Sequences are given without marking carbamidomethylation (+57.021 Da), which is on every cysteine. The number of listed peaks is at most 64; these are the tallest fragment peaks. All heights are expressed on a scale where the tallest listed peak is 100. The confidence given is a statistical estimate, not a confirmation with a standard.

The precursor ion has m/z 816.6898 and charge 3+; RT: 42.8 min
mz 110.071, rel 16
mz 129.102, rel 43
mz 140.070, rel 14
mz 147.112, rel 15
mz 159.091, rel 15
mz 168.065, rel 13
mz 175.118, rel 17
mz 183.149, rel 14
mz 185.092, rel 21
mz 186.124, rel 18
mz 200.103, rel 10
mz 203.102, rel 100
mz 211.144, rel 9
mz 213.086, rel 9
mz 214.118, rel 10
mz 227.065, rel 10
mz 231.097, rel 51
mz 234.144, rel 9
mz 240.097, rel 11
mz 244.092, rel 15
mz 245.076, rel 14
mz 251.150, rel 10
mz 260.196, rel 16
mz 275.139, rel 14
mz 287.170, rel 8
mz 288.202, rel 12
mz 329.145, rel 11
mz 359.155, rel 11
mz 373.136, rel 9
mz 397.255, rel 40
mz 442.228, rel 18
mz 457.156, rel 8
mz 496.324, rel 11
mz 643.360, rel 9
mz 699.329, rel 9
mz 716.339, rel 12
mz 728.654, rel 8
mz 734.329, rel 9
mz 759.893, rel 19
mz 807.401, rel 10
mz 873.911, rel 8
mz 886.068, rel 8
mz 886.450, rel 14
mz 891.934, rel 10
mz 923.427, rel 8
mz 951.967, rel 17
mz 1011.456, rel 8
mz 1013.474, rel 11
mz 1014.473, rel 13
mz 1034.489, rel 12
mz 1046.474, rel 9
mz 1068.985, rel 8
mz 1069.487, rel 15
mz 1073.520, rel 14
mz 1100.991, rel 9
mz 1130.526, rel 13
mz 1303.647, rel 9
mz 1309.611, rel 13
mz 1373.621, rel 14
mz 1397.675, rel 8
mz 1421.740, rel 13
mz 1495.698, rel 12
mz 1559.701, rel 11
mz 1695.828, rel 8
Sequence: TEQDETGKWNEDEDQM(ox)VHLK (99%)
Modifications: oxidation on M16
Formula: C101H154N28O41S
Error: -2.9 ppm
Bonds covered: 12 of 19
Order not shown by the fragments: T1-E2, D4-E5, T6-K8, N10-E11, D12-E13, D14-Q15
Peak identities:
m/z 110.071: imm H
m/z 129.102: y_1-H2O
m/z 147.112: y_1
m/z 159.091: imm W
m/z 203.102: a_2
m/z 213.086: b_2-H2O
m/z 231.097: b_2
m/z 260.196: y_2
m/z 287.170: internal TGK
m/z 359.155: b_3
m/z 373.136: internal EQD
m/z 397.255: y_3
m/z 457.156: b_4-NH3
m/z 496.324: y_4
m/z 643.360: y_5
m/z 886.450: y_7
m/z 923.427: y_15(2+)
m/z 1100.991: y_18-NH3(2+)
m/z 1130.526: y_9
m/z 1373.621: y_11
m/z 1559.701: y_12

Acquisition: Taxon: Homo sapiens. Conditions of this sample: clinical group: histologically normal; time: adult; material: CD8+ T cells; extract: SDS-PAGE gel protein fractionation; method: gel fractionation, LTQ Orbitrap Elite; fraction: 08. The digesting enzyme was trypsin. Fragmented using HCD.